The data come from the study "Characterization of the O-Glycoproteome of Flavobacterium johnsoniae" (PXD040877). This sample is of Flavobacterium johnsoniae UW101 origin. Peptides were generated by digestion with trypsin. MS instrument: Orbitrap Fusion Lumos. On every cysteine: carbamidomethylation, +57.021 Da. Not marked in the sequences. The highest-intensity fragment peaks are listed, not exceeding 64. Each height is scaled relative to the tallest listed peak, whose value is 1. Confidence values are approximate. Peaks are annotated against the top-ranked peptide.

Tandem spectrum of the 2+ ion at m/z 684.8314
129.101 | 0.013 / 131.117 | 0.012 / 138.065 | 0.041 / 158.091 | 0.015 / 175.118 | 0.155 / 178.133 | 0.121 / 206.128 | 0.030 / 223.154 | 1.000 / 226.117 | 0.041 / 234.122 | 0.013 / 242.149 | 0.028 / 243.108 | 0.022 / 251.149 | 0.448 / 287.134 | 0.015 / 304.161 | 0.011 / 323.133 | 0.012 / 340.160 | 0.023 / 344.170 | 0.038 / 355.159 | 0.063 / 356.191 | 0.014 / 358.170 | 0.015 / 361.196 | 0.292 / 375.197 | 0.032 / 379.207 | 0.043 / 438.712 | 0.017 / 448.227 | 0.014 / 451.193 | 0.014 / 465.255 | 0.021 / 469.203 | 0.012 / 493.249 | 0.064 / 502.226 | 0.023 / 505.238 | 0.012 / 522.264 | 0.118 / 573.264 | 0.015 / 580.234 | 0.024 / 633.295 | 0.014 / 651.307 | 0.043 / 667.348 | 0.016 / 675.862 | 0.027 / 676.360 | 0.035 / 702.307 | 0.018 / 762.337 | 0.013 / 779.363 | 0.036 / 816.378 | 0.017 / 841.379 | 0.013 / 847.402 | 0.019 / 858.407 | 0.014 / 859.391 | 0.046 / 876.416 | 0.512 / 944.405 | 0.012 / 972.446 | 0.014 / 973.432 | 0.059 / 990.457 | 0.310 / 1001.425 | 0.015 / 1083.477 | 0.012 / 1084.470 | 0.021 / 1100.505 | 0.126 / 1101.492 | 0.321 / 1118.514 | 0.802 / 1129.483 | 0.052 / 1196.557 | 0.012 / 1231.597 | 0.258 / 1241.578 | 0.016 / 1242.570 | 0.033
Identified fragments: y1 175.118 | y2 304.161 | y3 375.197 | y4 522.264 | y5 651.307 | y6 779.363 | y7 876.416 | y7++ 438.712 | y8 990.457 | y9 1118.514 | y10 1231.597 | b2 251.149 | b3 379.207 | b4 493.249 | b7 847.402 | y1-NH3 158.091 | y2-NH3 287.134 | y3-NH3 358.170 | y4-NH3 505.238 | y5-H2O 633.295 | y6-NH3 762.337 | y7-H2O 858.407 | y7-NH3 859.391 | y8-H2O 972.446 | y8-NH3 973.432 | y9-H2O 1100.505 | y9-NH3 1101.492 | b3-H2O 361.196 | a2 223.154 | a4 465.255 | int(PQ) 226.117 | int(IQ) 242.149 | int(QN) 243.108 | int(QNP) 340.160 | int(PQE) 355.159 | int(IQN) 356.191 | int(NPQE) 469.203 | int(PQEF) 502.226 | int(PQEFA) 573.264 | int(PQEFAE) 702.307
Rank 1: HIQNPQEFAER
Confidence: near certain, 99%
Alternatives: none
Calculated monoisotopic mass: 1367.6582 Da | Precursor mass error: -7.3 ppm | Matched intensity: 89% | Bonds covered: 10 of 10 | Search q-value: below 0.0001 | Source protein: 3-hydroxy-3-methylglutaryl coenzyme A reductase (Fjoh_1418, A5FK21) | Organism: Flavobacterium johnsoniae | Order taken from the database: none